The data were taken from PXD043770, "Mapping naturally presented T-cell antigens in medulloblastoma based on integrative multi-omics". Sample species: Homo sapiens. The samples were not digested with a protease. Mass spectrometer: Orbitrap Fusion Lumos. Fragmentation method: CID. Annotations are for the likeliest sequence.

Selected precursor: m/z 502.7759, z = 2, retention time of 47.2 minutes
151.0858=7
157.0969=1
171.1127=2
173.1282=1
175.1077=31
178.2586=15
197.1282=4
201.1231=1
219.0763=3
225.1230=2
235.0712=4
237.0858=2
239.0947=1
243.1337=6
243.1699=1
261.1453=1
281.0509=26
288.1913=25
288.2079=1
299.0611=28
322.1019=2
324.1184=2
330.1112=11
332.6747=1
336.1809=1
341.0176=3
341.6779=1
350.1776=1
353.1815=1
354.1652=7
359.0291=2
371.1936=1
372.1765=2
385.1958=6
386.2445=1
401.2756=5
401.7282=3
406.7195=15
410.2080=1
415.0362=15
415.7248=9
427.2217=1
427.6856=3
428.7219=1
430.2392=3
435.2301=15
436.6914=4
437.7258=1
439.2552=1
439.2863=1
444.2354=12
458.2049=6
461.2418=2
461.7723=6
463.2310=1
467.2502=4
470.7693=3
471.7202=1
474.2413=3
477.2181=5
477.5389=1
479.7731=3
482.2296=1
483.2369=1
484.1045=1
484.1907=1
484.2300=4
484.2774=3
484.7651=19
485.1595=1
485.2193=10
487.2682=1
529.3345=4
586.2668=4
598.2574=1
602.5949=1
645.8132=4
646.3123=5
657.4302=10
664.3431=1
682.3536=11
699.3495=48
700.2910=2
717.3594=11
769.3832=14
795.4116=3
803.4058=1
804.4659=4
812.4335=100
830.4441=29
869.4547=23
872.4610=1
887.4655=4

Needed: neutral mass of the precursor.
It is 1003.537 Da, since (m/z − 1.00728) × 2 gives that value.

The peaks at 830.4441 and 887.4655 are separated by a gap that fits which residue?
The gap comes to 57.0214. The residue that fits is glycine (G), residue mass 57.0215.

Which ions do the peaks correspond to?
m/z 175.1077: y2 +GV
m/z 288.1913: y3 +L
m/z 401.2756: y4 +I
m/z 529.3345: y5 +Q
m/z 657.4302: y6 +K
m/z 804.4659: y7 +M[Oxidation]
m/z 717.3594: b6
m/z 830.4441: b7 +L
m/z 415.7248: b7^2
m/z 887.4655: b8 +G
m/z 444.2354: b8^2
m/z 157.0969: y2-18
m/z 330.1112: b3-18
m/z 458.2049: b4-18
m/z 586.2668: b5-18
m/z 699.3495: b6-18
m/z 350.1776: b6-18^2
m/z 812.4335: b7-18
m/z 406.7195: b7-18^2
m/z 869.4547: b8-18
m/z 435.2301: b8-18^2
m/z 171.1127: internal LG

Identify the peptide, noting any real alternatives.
{"EAM[Oxidation]KQILGV": "near certain"}

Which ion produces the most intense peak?
m/z 812.4335 = b7-18; the first 7 residues (EAMKQIL), charge 1+ after loss of water.

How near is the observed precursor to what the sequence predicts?
The theoretical m/z is 502.7759, which gives an error of 0.0 ppm.